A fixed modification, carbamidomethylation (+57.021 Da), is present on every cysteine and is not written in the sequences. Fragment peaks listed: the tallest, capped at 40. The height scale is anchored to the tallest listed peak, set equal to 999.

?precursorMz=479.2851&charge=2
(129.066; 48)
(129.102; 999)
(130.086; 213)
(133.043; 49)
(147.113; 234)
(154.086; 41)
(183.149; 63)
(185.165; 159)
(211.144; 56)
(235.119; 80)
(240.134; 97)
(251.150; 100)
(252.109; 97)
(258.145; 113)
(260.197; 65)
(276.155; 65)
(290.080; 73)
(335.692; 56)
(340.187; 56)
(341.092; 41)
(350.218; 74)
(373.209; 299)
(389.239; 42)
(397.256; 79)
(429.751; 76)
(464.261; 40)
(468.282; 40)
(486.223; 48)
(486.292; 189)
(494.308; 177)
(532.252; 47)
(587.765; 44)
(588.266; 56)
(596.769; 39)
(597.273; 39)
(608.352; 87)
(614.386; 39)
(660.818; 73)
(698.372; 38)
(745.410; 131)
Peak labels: y1-H2O 129.10, y6++ 373.21, y1 147.11, y1-NH3 130.09, y4 494.31, a2 185.17, y6 745.41, y5 608.35, y3 397.26, y7++ 429.75, b3 350.22, y2 260.20, internal HNPH 486.22, b4 464.26, b6 698.37
Peptide call: VLHNPHLK (confident)
Modified residues: none
Precursor mass error: +0.1 ppm
Backbone bonds with an ion: 7 of 7
Protein match: NACHT, LRR and PYD domains-containing protein 9 (NLRP9, Q7RTR0)
Residues: 681-688
Protein's organism: Homo sapiens
Neutral mass: 956.556 Da
Termini: one end was not made by the enzyme
Residues whose order the peaks leave open: none

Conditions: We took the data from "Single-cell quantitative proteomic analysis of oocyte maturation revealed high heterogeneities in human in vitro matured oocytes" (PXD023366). Derived from Homo sapiens. Single-cell label-free proteomics compared human oocytes at the germinal vesicle (immature) stage with metaphase II oocytes matured in vitro or in vivo, to describe protein changes during maturation and heterogeneity of in vitro matured oocytes. Several oocytes were often taken from the same donor. Experimental condition: material: oocyte (single cell); time: metaphase II; treatment: in vivo maturation. The digest was prepared with trypsin. MS2 spectra: HCD, acquired on Q Exactive HF.